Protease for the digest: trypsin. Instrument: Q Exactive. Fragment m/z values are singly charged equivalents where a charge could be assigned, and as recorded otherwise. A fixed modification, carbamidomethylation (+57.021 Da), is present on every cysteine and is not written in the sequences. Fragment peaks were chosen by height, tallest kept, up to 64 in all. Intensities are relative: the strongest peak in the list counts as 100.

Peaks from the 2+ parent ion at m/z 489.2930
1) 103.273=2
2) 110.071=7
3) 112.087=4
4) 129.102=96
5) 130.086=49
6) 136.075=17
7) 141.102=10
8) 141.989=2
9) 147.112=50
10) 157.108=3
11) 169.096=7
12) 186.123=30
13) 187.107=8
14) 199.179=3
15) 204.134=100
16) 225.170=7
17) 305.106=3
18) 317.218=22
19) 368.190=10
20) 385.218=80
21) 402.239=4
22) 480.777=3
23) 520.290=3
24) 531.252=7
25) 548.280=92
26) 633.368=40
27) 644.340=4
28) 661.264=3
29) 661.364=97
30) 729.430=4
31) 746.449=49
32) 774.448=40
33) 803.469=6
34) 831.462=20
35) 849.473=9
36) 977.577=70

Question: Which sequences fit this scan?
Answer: RLDYILGK
Estimated confidence: near certain, 98%

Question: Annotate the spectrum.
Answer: immonium R-NH3 = 112.087, y1-H2O = 129.102, y1-NH3 = 130.086, immonium Y = 136.075, y1 = 147.112, y2-H2O = 186.123, y2-NH3 = 187.107, y2 = 204.134, y3 = 317.218, b3-NH3 = 368.190, b3 = 385.218, y7-H2O++ = 402.239, precursor-NH3++ = 480.777, b4-NH3 = 531.252, b4 = 548.280, a5 = 633.368, b5-NH3 = 644.340, b5 = 661.364, a6 = 746.449, b6 = 774.448, y7-H2O = 803.469, b7 = 831.462, precursor = 977.577